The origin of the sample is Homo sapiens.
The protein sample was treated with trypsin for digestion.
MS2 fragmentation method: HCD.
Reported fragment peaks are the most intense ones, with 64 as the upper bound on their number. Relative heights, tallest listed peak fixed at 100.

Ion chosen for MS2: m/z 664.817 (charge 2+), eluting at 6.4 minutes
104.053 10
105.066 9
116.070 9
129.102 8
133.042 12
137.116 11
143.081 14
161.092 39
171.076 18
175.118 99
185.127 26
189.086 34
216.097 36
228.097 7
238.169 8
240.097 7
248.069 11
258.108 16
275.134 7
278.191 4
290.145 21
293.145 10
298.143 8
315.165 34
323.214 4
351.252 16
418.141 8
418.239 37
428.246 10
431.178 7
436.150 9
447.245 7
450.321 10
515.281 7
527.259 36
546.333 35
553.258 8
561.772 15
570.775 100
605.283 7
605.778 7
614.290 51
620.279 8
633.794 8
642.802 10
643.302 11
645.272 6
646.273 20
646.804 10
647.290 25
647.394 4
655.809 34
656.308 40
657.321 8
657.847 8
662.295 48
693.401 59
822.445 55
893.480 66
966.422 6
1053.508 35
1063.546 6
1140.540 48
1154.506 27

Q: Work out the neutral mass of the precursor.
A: 1327.619 Da [(m/z − 1.00728) × 2].

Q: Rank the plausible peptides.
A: TSSC(cam)AEFKKDR (confidence 0.99)

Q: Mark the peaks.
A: 133.042 [imm. C(cam)], 161.092 [a2], 171.076 [b2-H2O], 175.118 [y1], 189.086 [b2], 248.069 [int SC(cam)], 258.108 [b3-H2O], 290.145 [y2], 418.141 [b4-H2O], 418.239 [y3], 436.150 [b4], 447.245 [y7++], 527.259 [y8++], 546.333 [y4], 561.772 [y9-H2O++], 570.775 [y9++], 605.283 [y10-H2O++], 605.778 [y10-NH3++], 614.290 [y10++], 655.809 [p-H2O++], 656.308 [p-H2O++ 13C], 693.401 [y5], 822.445 [y6], 893.480 [y7], 1053.508 [y8], 1140.540 [y9], 1154.506 [b10]